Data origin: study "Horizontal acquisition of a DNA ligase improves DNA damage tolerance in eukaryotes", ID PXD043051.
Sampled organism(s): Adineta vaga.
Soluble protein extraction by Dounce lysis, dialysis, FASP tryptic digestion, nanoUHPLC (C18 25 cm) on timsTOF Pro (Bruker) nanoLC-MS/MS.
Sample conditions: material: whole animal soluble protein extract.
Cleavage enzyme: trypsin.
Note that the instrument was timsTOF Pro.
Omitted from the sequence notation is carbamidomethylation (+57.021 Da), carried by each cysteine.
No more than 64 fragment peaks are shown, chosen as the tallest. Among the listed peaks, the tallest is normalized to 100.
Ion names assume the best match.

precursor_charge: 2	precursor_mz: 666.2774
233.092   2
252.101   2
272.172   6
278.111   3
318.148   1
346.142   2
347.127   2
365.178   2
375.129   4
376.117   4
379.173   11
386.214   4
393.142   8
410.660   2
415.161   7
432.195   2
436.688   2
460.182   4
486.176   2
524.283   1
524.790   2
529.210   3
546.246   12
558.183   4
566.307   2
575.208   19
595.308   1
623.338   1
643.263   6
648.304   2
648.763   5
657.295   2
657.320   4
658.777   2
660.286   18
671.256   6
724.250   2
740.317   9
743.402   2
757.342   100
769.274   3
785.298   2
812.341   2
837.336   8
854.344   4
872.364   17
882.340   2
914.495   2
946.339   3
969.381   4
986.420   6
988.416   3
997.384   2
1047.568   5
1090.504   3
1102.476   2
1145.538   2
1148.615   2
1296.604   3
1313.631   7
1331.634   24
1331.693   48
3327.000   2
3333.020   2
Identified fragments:
y2 272.17
int. YN 278.11
a3 318.15
b3 346.14
y6^2 379.17
y3 386.21
int. YND 393.14
y7^2 436.69
b4 460.18
int. PNCN 486.18
y4-NH3 529.21
y4 546.25
b5-NH3 558.18
b5 575.21
y5-NH3 643.26
y5 660.29
y6-NH3 740.32
y6 757.34
b7-NH3 769.27
y7-H2O 854.34
y7 872.36
b8 946.34
y8-NH3 969.38
y8 986.42
Likeliest peptide: [-17.0265]-QAYNDPNCNPR
Confidence in the match: secure, 99%
Chemical formula: C54H78N18O20S; Theoretical neutral mass: 1330.5360 Da; Precursor error: +3.2 ppm; Bonds covered: 7 of 10; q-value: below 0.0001